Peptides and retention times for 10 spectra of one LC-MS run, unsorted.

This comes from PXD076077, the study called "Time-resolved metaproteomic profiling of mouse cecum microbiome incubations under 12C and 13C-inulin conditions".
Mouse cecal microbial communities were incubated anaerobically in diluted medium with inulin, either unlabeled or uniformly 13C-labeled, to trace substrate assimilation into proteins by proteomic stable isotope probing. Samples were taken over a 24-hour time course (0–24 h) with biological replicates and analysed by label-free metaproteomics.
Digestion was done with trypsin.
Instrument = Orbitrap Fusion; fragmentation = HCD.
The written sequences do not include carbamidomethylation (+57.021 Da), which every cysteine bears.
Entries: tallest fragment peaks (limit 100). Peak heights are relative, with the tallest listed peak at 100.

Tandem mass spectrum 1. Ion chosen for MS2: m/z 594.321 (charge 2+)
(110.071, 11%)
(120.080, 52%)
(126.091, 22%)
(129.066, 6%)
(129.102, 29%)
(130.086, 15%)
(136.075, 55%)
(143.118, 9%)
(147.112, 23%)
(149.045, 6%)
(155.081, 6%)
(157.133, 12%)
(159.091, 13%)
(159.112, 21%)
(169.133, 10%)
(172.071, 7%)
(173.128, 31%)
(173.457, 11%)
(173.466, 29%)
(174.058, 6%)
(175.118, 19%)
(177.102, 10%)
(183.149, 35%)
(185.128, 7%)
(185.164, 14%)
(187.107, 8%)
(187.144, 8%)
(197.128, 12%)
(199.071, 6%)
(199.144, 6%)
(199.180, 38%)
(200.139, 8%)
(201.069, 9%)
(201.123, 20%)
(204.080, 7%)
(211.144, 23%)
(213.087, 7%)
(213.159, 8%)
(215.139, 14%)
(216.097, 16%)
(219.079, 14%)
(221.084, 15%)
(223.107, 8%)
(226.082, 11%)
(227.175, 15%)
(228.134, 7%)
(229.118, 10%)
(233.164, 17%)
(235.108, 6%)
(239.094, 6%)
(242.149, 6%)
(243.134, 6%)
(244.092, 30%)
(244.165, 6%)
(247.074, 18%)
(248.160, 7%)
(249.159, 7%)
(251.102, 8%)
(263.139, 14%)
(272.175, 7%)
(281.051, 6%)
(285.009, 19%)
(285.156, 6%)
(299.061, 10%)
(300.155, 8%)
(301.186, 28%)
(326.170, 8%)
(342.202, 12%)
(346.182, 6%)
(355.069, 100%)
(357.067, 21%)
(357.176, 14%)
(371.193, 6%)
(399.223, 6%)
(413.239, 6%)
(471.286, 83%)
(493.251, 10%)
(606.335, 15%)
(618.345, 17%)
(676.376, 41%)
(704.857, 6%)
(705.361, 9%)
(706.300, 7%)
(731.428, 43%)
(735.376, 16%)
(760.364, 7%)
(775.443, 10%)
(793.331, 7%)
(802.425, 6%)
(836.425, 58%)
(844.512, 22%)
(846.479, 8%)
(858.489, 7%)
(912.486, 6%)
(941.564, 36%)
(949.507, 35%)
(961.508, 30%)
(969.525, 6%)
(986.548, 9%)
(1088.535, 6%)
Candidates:
1. MDPLIQELTK	99%
What each peak is: {"y(1)-H2O": 129.102, "y(1)-NH3": 130.086, "y(1)": 147.112, "a(2)": 219.079, "b(2)": 247.074, "y(2)": 248.160, "y(8) 2+": 471.286, "y(5)": 618.345, "y(6)": 731.428, "y(7)": 844.512, "y(8)": 941.564}
tR = 55.1 min

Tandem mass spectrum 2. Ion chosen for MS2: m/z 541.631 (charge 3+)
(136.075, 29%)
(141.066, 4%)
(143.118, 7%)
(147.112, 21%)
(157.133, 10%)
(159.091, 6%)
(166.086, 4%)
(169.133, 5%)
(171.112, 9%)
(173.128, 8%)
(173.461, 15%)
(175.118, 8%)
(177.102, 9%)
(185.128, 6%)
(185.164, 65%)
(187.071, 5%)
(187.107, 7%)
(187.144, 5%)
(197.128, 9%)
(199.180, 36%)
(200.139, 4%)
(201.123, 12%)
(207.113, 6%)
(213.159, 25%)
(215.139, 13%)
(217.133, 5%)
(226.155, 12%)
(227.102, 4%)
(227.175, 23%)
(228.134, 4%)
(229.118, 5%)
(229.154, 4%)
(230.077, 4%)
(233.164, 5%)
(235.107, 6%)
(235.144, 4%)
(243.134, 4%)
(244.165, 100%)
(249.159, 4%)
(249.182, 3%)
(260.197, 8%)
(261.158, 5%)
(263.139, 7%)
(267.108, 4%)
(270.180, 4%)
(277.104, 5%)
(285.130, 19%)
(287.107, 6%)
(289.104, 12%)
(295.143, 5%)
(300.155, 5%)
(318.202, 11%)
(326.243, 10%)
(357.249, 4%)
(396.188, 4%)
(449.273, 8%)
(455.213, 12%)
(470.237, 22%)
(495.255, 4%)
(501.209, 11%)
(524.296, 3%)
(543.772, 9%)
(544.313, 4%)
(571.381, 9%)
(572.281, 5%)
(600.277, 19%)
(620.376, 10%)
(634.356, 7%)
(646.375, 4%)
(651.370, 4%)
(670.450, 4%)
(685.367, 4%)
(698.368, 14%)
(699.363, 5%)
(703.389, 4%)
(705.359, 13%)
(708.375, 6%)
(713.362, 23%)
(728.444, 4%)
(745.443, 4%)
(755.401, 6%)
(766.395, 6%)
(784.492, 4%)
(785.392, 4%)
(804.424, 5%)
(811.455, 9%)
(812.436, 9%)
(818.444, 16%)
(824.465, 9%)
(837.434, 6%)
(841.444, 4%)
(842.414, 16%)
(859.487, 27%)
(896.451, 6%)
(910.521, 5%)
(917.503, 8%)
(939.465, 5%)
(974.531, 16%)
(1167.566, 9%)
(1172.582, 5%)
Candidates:
1. IVAYEHVLPEIDPK	99%
What each peak is: {"Y immonium": 136.075, "y(1)": 147.112, "a(2)": 185.164, "b(2)": 213.159, "y(2)-H2O": 226.155, "y(2)": 244.165, "internal-PEID": 455.213, "internal-AYEH": 501.209, "y(9) 2+": 524.296, "a(6)": 685.367, "y(6)": 698.368, "b(6)": 713.362, "y(13) 2+": 755.401, "y(7)": 811.455, "b(7)": 812.436, "y(8)": 910.521}
tR = 47.5 min

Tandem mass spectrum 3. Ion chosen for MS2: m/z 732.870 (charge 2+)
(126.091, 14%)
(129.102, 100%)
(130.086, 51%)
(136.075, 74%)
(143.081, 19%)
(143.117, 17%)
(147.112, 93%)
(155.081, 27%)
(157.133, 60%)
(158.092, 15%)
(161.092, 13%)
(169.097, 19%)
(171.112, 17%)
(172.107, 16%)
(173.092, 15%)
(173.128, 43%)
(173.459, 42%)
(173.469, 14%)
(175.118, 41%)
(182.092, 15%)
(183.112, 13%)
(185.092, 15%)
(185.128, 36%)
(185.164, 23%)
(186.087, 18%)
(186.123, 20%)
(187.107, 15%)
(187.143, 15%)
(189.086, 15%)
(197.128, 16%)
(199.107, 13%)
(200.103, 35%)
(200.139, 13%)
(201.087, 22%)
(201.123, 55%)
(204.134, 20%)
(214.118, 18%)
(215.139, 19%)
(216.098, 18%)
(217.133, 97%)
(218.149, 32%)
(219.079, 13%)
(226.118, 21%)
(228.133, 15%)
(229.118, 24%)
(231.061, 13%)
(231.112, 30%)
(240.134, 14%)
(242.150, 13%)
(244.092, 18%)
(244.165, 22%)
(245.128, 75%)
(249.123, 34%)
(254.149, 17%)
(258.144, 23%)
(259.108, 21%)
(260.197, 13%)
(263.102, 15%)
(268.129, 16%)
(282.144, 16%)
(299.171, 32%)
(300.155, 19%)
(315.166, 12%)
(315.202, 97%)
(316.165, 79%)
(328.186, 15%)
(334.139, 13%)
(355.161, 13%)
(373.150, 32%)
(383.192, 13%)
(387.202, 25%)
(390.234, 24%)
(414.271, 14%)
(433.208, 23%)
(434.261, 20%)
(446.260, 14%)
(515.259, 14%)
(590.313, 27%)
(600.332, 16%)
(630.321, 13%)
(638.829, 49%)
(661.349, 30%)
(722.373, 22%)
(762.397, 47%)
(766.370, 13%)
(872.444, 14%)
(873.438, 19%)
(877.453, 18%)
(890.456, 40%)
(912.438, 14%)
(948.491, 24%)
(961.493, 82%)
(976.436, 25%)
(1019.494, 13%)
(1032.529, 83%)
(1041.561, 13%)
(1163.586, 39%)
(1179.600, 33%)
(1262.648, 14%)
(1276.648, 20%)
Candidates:
1. STPFAAQTAAETAAK	99%
What each peak is: {"y(1)-H2O": 129.102, "y(1)-NH3": 130.086, "y(1)": 147.112, "a(2)": 161.092, "b(2)": 189.086, "y(2)-H2O": 200.139, "y(2)-NH3": 201.123, "y(2)": 218.149, "a(3)": 258.144, "b(3)-H2O": 268.129, "internal-PFA": 316.165, "internal-PFAA": 387.202, "y(4)": 390.234, "b(4)": 433.208, "internal-PFAAQ": 515.259, "y(6)": 590.313, "y(13)-NH3 2+": 630.321, "y(13) 2+": 638.829, "y(7)": 661.349, "y(8)": 762.397, "y(9)-H2O": 872.444, "y(9)": 890.456, "y(10)": 961.493, "y(11)": 1032.529, "y(12)": 1179.600, "y(13)": 1276.648}
Likely co-fragmented peptide: EFNVDNM(ox)GEVPAK (2+), giving y(3) 315.202, y(4) 414.271, y(6) 600.332, y(9) 976.436
tR = 25.3 min

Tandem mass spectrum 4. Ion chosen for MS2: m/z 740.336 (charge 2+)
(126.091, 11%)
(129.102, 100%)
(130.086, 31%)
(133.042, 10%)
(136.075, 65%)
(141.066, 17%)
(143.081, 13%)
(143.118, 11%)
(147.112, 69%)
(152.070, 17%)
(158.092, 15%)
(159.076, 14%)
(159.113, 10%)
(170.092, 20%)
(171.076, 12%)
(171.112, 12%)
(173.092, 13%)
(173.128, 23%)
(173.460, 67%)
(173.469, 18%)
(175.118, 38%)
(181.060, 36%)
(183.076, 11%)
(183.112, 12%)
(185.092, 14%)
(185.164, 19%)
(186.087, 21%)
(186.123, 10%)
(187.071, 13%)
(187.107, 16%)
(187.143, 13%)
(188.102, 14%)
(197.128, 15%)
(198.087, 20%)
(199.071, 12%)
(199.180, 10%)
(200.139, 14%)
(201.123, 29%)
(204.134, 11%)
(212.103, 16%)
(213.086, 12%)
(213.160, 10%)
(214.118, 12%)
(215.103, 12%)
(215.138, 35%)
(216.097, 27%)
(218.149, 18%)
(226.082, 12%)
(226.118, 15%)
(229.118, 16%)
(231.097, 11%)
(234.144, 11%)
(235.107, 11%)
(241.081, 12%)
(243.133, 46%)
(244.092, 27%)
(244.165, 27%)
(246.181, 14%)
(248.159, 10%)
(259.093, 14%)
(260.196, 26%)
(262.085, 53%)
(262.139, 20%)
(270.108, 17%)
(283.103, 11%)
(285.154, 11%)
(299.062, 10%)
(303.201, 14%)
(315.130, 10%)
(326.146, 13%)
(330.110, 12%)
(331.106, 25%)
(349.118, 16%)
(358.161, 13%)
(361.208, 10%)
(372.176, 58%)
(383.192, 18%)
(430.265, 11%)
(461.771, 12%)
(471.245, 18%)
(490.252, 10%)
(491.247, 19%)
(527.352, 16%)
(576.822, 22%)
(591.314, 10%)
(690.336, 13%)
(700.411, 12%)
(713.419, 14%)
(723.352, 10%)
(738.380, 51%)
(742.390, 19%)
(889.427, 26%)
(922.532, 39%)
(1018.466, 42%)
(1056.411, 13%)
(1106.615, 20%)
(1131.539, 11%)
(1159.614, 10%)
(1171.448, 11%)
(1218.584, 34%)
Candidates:
1. NM(ox)SIEAQAEEVDK	99%
What each peak is: {"y(1)-H2O": 129.102, "y(1)-NH3": 130.086, "y(1)": 147.112, "b(2)-CH4SO": 198.087, "b(2)": 262.085, "y(2)": 262.139, "b(3)-H2O": 331.106, "b(3)": 349.118, "y(3)": 361.208, "y(4)": 490.252, "y(6)": 690.336, "y(8)": 889.427, "y(9)": 1018.466, "y(10)": 1131.539, "y(11)": 1218.584}
tR = 23.4 min

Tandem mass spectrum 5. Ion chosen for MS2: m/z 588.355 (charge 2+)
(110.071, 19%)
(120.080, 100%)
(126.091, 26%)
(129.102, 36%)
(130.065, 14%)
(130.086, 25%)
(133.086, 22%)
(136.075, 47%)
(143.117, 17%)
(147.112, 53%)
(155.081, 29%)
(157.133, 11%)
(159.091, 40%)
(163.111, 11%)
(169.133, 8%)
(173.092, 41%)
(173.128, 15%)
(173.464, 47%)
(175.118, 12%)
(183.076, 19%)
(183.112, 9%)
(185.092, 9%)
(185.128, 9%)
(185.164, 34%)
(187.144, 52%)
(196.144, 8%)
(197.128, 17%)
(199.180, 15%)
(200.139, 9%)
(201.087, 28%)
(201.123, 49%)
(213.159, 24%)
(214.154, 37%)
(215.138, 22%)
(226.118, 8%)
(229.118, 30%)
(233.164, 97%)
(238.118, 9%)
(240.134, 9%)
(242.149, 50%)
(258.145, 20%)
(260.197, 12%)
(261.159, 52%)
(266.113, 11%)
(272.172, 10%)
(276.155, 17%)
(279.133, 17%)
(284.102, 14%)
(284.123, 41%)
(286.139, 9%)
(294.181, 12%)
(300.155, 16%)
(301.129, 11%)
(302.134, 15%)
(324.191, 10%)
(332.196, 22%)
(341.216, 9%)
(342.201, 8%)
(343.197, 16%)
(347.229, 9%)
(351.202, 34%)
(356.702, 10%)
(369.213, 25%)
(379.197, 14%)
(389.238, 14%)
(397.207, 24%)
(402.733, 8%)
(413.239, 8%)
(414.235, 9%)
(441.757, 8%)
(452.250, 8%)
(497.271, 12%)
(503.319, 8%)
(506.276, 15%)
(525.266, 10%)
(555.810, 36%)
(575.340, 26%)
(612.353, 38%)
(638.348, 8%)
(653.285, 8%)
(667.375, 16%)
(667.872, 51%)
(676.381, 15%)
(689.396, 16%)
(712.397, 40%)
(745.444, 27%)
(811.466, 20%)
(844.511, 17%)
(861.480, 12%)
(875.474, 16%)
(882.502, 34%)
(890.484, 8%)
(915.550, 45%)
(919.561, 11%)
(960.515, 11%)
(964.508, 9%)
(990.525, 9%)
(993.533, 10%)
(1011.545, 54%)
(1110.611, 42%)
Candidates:
1. FLAVGDLISLK	98%
What each peak is: {"F immonium": 120.080, "y(1)-H2O": 129.102, "y(1)-NH3": 130.086, "y(1)": 147.112, "a(2)": 233.164, "y(2)": 260.197, "b(2)": 261.159, "internal-GDL": 286.139, "b(3)": 332.196, "internal-LAVG": 341.216, "internal-DLI": 342.201, "y(3)": 347.229, "y(7)": 745.444, "b(8)-H2O": 811.466, "y(8)": 844.511, "y(9)": 915.550}
Likely co-fragmented peptide: EATLQIVEAVHSVLEK (3+), giving b(2) 201.087, y(2) 276.155, b(3) 302.134, y(3) 389.238, y(5) 575.340, y(6) 712.397, y(8) 882.502, y(9) 1011.545, y(10) 1110.611
tR = 73.3 min

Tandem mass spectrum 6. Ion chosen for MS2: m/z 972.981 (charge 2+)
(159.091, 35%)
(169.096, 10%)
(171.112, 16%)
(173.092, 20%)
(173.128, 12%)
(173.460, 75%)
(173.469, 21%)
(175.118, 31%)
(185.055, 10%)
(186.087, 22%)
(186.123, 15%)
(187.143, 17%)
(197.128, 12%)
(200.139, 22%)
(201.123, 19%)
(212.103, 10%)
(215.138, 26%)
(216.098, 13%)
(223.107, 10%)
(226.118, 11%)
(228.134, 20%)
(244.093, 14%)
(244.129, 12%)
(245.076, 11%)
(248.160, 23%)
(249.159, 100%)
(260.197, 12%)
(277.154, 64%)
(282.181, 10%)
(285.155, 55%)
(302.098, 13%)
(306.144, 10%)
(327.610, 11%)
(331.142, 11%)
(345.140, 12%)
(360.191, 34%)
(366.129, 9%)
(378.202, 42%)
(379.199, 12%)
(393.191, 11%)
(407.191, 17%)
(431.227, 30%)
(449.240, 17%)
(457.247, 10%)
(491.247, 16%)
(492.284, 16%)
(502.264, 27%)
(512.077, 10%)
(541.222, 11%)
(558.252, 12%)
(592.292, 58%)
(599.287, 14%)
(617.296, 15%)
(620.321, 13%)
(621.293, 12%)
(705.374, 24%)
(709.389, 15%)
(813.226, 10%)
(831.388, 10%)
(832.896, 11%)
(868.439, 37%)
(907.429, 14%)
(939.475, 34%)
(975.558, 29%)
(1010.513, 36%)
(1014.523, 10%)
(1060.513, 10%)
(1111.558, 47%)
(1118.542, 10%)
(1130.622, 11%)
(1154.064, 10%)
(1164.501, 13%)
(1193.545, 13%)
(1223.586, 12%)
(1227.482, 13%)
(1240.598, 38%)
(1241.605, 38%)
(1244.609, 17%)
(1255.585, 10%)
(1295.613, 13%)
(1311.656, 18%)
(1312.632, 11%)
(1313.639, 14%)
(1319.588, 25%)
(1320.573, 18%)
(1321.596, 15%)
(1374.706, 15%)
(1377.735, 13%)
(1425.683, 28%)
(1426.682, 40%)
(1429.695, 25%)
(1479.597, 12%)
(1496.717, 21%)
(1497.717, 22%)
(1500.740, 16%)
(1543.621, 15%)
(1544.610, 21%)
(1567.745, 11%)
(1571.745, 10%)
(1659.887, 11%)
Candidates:
1. YLTAANAETAAYITNETK	99%
What each peak is: {"internal-TAA-H2O": 226.118, "internal-TAA": 244.129, "y(2)": 248.160, "a(2)": 249.159, "b(2)": 277.154, "internal-AAY": 306.144, "internal-TNE": 345.140, "b(3)-H2O": 360.191, "b(3)": 378.202, "internal-TAAY": 407.191, "b(4)-H2O": 431.227, "b(4)": 449.240, "y(4)": 491.247, "b(5)-H2O": 502.264, "y(5)": 592.292, "b(6)-NH3": 617.296, "y(6)": 705.374, "y(7)": 868.439, "y(8)": 939.475, "y(9)": 1010.513, "y(10)": 1111.558, "y(11)-NH3": 1223.586, "y(13)": 1425.683, "y(13) iso1": 1426.682, "y(14)": 1496.717, "y(14) iso1": 1497.717, "y(15)": 1567.745}
tR = 45.9 min

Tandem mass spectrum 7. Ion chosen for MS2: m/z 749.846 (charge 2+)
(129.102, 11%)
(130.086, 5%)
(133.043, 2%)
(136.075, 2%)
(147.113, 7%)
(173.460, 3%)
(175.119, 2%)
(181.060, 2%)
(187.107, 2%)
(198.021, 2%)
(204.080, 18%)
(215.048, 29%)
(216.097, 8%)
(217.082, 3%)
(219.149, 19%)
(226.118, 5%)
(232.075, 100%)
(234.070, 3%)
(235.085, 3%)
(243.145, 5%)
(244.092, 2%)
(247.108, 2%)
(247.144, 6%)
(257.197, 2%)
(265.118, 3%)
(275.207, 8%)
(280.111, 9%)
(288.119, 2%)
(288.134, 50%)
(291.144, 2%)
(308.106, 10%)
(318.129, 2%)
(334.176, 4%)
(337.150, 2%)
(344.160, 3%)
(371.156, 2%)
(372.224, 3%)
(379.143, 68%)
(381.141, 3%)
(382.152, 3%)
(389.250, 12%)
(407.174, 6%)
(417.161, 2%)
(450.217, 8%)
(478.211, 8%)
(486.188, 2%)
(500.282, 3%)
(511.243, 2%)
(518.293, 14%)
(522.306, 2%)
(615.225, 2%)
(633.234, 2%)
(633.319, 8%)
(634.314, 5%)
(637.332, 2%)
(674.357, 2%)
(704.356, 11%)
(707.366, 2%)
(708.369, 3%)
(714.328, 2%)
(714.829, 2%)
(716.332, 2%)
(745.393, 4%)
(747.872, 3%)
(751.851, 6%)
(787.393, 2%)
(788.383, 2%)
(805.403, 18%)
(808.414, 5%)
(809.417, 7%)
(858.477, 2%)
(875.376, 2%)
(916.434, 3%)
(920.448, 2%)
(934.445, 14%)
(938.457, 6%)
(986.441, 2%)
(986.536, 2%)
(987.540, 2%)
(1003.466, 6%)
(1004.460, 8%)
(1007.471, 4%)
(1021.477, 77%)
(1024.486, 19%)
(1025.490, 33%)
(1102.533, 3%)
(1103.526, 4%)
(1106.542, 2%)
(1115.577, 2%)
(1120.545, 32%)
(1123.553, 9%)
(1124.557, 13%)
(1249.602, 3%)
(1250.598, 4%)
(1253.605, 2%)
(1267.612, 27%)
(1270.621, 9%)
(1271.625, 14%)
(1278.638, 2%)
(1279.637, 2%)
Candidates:
1. ACFVSETADENKK	99%
What each peak is: {"y(1)-H2O": 129.102, "y(1)-NH3": 130.086, "C(cam) immonium": 133.043, "y(1)": 147.113, "internal-VS": 187.107, "a(2)": 204.080, "internal-EN-CO": 216.097, "internal-SE": 217.082, "internal-FV-CO": 219.149, "b(2)": 232.075, "internal-NK": 243.145, "internal-EN": 244.092, "internal-FV": 247.144, "y(2)-H2O": 257.197, "y(2)": 275.207, "internal-CF-CO": 280.111, "internal-TAD": 288.119, "internal-CF": 308.106, "internal-SET": 318.129, "internal-FVS": 334.176, "y(3)-NH3": 372.224, "b(3)": 379.143, "y(3)": 389.250, "internal-CFV": 407.174, "internal-ETAD": 417.161, "a(4)": 450.217, "b(4)": 478.211, "y(4)-H2O": 500.282, "y(9) 2+": 511.243, "y(4)": 518.293, "y(5)": 633.319, "y(11) 2+": 634.314, "y(6)": 704.356, "y(12) 2+": 714.328, "y(12) 2+ iso1": 714.829, "y(7)-H2O": 787.393, "y(7)-NH3": 788.383, "y(7)": 805.403, "y(8)-H2O": 916.434, "y(8)": 934.445, "y(9)-H2O": 1003.466, "y(9)-NH3": 1004.460, "y(9)": 1021.477, "y(10)-H2O": 1102.533, "y(10)-NH3": 1103.526, "y(10)": 1120.545, "y(11)-H2O": 1249.602, "y(11)-NH3": 1250.598, "y(11)": 1267.612}
tR = 11.9 min

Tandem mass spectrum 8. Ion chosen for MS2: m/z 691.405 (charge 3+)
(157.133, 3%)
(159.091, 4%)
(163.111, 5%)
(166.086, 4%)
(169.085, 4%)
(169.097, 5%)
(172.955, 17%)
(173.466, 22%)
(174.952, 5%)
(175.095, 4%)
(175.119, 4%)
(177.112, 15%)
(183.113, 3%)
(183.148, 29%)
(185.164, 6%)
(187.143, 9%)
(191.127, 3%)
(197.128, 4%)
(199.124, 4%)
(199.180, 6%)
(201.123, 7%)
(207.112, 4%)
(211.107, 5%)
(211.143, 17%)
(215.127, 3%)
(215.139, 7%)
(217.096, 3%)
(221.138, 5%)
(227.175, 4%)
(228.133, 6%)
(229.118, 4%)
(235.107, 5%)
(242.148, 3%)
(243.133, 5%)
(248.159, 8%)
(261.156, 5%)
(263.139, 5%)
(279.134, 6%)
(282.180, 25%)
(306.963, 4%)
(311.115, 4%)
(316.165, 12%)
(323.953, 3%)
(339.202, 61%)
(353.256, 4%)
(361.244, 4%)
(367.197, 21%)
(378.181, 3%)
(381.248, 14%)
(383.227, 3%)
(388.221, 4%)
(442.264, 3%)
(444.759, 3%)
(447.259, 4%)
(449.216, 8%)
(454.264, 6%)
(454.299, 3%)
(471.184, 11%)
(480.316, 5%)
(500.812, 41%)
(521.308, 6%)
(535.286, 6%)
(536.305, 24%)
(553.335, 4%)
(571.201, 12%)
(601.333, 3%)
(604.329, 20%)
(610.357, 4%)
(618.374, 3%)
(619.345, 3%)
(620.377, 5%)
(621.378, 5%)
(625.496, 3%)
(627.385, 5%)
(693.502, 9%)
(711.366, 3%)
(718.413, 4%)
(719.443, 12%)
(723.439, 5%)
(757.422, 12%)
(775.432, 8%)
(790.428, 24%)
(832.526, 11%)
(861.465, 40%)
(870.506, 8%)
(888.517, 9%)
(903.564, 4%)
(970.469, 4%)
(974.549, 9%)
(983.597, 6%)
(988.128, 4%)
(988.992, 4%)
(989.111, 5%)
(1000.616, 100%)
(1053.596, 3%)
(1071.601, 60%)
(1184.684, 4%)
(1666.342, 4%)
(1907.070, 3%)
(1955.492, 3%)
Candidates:
1. FSVLTAVGLLPIAVSGADITK	99%
What each peak is: {"a(2)": 207.112, "b(2)-H2O": 217.096, "internal-AVG": 228.133, "b(2)": 235.107, "y(2)": 248.159, "internal-PIA": 282.180, "b(3)-H2O": 316.165, "y(3)": 361.244, "internal-GLLP": 381.248, "b(4)": 447.259, "y(11) 2+": 536.305, "b(6)-H2O": 601.333, "y(6)": 604.329, "b(6)": 619.345, "b(7)": 718.413, "b(8)-H2O": 757.422, "b(8)": 775.432, "y(8)": 790.428, "y(9)": 861.465, "b(9)-H2O": 870.506, "b(9)": 888.517, "y(10)": 974.549, "b(10)-H2O": 983.597, "y(11)-H2O": 1053.596, "y(11)": 1071.601, "y(12)": 1184.684}
tR = 80.1 min

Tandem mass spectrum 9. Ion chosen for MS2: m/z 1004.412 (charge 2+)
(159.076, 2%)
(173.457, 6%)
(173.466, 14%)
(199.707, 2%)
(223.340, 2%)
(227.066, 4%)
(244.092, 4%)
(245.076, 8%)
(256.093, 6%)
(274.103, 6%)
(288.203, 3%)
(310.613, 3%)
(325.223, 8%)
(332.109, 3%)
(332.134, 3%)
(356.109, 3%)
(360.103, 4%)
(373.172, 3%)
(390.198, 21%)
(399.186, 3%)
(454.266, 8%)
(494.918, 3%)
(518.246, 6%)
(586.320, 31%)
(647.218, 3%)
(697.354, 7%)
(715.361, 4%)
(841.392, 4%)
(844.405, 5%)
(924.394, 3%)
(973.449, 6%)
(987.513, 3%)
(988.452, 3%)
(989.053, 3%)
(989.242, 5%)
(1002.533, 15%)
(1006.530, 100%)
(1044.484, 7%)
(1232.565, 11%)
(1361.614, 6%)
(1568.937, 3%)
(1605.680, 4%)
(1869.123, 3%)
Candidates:
1. ASDEDEESTAEEEPVKEN	99%
What each peak is: {"b(2)": 159.076, "y(2)-H2O": 244.092, "y(2)-NH3": 245.076, "b(3)-H2O": 256.093, "b(3)": 274.103, "internal-PVK": 325.223, "internal-SDE": 332.109, "internal-DED": 360.103, "y(3)-NH3": 373.172, "y(3)": 390.198, "internal-EPVK": 454.266, "y(5)": 586.320, "b(6)": 647.218, "y(6)-H2O": 697.354, "y(6)": 715.361, "y(7)": 844.405, "y(8)": 973.449, "y(9)": 1044.484, "y(11)": 1232.565, "y(12)": 1361.614, "y(14)": 1605.680}
tR = 16.5 min

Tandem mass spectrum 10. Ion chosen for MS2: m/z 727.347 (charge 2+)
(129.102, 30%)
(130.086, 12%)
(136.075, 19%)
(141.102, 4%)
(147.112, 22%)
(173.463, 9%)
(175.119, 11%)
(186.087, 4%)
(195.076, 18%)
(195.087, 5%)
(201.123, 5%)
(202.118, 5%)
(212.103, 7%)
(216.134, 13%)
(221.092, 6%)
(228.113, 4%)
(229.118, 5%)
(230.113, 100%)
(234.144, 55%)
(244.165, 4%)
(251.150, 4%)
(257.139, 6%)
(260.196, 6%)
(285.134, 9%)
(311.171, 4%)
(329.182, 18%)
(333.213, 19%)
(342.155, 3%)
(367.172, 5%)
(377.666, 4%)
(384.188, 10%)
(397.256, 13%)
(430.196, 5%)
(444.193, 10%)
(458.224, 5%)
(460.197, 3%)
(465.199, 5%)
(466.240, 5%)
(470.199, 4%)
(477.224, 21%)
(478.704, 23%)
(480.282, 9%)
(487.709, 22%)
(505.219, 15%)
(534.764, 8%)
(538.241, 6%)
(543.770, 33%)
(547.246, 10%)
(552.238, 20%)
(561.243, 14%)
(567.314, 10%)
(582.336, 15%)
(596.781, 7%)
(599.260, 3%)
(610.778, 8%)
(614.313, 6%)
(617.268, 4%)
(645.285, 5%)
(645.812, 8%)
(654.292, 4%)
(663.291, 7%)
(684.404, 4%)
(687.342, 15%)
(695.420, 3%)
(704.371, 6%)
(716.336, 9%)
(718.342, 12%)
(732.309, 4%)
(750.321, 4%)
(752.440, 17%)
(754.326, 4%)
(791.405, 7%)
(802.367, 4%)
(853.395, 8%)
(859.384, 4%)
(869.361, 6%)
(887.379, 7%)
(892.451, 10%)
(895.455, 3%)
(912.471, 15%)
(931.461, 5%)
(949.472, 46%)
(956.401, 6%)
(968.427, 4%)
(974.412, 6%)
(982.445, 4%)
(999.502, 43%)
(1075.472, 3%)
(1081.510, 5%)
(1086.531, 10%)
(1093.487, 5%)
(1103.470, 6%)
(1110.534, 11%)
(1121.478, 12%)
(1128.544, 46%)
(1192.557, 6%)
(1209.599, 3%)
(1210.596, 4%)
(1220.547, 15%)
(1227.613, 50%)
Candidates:
1. YGFHGTSHSFVSK	99%
What each peak is: {"y(1)-H2O": 129.102, "y(1)-NH3": 130.086, "Y immonium": 136.075, "y(1)": 147.112, "internal-HG": 195.087, "y(2)-H2O": 216.134, "b(2)": 221.092, "y(2)": 234.144, "internal-FH-CO": 257.139, "internal-FH": 285.134, "y(3)": 333.213, "internal-GFH": 342.155, "b(8) 2+": 444.193, "y(9)-H2O 2+": 466.240, "a(4)": 477.224, "b(9)-H2O 2+": 478.704, "y(4)": 480.282, "b(9) 2+": 487.709, "b(4)": 505.219, "y(10)-H2O 2+": 534.764, "y(10) 2+": 543.770, "b(10)-H2O 2+": 552.238, "b(10) 2+": 561.243, "y(5)": 567.314, "b(11) 2+": 610.778, "y(12) 2+": 645.812, "b(12) 2+": 654.292, "b(6)": 663.291, "y(6)-NH3": 687.342, "y(6)": 704.371, "prec-H2O 2+": 718.342, "b(7)-H2O": 732.309, "b(7)": 750.321, "y(7)": 791.405, "a(8)": 859.384, "b(8)-H2O": 869.361, "b(8)": 887.379, "y(8)": 892.451, "y(9)-H2O": 931.461, "y(9)": 949.472, "b(9)-H2O": 956.401, "b(9)": 974.412, "y(10)": 1086.531, "a(10)": 1093.487, "b(10)-H2O": 1103.470, "b(10)": 1121.478, "a(11)": 1192.557, "b(11)": 1220.547}
tR = 14.4 min